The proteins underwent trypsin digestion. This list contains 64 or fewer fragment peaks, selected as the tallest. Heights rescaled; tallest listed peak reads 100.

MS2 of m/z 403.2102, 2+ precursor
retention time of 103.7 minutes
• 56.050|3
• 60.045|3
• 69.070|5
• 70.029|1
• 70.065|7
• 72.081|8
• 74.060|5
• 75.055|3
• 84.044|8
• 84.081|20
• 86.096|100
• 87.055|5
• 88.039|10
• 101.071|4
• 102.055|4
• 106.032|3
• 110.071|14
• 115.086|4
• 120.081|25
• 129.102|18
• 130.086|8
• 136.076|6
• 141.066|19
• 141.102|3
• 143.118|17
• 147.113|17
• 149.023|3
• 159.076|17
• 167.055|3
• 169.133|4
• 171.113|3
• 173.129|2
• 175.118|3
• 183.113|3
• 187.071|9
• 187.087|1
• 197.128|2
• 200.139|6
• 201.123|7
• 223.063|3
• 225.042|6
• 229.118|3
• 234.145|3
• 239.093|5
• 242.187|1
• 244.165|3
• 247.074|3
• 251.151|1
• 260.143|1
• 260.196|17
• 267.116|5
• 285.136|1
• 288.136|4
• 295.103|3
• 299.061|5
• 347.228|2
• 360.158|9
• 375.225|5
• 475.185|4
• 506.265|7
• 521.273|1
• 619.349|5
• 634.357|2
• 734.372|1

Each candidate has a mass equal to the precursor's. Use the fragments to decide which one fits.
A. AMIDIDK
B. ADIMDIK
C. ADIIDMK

The answer is B. How many b and y ions does each candidate match? 3 for A, 7 for B and 5 for C.

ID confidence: confident
Explained peaks:
y1	147.113
y2	260.196
y3	375.225
y4	506.265
y5	619.349
y6	734.372
b2	187.071
y1-H2O	129.102
y1-NH3	130.086
y2-H2O	242.187
a2	159.076
internal DIM	360.158
internal DIMD	475.185
immonium K-NH3	84.081
immonium L/I	86.096
immonium D	88.039